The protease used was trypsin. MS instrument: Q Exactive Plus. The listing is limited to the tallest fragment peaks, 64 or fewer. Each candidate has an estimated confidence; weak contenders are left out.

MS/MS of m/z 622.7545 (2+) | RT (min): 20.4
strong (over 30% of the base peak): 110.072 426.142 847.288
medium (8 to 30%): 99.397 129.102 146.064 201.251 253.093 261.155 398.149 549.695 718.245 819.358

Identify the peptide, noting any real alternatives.
(ac)-MDHYEEHNK, 99%

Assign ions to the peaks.
ion	m/z
y2	261.155
y6	819.358
b3	426.142
b5	718.245
b6	847.288
b8^2+	549.695
y1-18	129.102
a1	146.064
a3	398.149
int. DH	253.093
immonium H	110.072

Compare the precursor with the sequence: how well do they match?
Computed m/z 622.7537, giving +1.3 ppm error.

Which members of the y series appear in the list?
y2 and y6.